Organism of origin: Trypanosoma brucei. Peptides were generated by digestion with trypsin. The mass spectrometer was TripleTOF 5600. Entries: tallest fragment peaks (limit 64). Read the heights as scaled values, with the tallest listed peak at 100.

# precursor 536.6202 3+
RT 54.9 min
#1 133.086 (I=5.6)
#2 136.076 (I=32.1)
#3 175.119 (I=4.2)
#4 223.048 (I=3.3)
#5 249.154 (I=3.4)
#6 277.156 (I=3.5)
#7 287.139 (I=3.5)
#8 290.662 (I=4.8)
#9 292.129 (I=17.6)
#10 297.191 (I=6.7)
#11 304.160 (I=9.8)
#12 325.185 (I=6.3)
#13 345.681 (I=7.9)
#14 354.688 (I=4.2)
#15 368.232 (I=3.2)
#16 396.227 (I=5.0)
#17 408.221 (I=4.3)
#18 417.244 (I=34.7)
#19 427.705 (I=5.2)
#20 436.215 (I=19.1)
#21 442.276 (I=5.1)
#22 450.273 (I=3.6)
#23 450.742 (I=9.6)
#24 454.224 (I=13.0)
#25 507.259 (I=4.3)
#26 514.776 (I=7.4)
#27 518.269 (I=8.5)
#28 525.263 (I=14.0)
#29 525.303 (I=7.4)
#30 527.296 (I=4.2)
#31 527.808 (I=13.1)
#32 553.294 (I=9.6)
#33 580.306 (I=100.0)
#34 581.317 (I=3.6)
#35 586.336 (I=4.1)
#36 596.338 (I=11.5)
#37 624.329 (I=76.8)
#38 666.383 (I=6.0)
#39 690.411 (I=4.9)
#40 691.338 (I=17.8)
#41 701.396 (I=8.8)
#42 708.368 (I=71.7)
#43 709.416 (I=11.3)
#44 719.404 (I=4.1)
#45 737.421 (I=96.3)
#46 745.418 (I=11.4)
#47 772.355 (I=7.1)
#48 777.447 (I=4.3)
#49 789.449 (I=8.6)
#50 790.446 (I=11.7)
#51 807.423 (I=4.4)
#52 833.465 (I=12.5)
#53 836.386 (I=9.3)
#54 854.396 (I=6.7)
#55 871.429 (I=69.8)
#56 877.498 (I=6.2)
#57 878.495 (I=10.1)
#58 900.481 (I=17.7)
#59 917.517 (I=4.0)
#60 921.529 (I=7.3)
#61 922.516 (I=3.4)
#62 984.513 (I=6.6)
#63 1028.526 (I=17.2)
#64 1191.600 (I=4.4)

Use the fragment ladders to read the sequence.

Precursor (3+) at m/z 536.6202: neutral mass 1606.839 Da.

y-ion series, C-terminus onward, starting at 19.018 (water plus a proton):
y1 175.119: +156.101 = R
y2 304.160: +129.041 = E
y3 417.244: +113.084 = L/I
y4 580.306: +163.062 = Y
y5 708.368: +128.062 = Q
y6 871.429: +163.061 = Y
y7 984.513: +113.084 = L/I
Delta mass, final y ion to intact peptide (MH+): 623.33 = residues left unassigned

b ladder, starting at 1.007 for a proton, read from the N-terminus:
b? 396.227: +395.220 = residues left unassigned
b? 525.263: +129.036 = E
b? 624.329: +99.066 = V
b? 737.421: +113.092 = L/I
b? 900.481: +163.060 = Y
b? 1028.526: +128.045 = Q
b? 1191.600: +163.074 = Y
MH+ minus water minus the last b ion: 398.24 = residues left unassigned

These singly charged ions give only part of the sequence: [gap 395.220]EVLYQYLER. L is written for L/I.

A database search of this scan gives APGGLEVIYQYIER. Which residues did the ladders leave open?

The gap of 395.220 is APGGL, calculated 395.217.
The peptide's calculated mass is 1606.836 Da.

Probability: 0.99
Fragment matches: 136.076 (Imm-Y), 175.119 (y1), 277.156 (internal IY), 287.139 (y2-NH3), 290.662 (y4++), 292.129 (internal YQ), 304.160 (y2), 325.185 (internal PGGL), 345.681 (y5-H2O++), 354.688 (y5++), 368.232 (a5), 396.227 (b5), 417.244 (y3), 427.705 (y6-NH3++), 436.215 (y6++), 454.224 (internal PGGLE), 507.259 (b6-H2O), 525.263 (b6), 553.294 (internal PGGLEV), 580.306 (y4), 581.317 (y4 M+1), 596.338 (a7), 624.329 (b7), 691.338 (y5-NH3), 708.368 (y5), 709.416 (a8), 719.404 (b8-H2O), 737.421 (b8), 854.396 (y6-NH3), 871.429 (y6), 900.481 (b9), 984.513 (y7), 1028.526 (b10), 1191.600 (b11)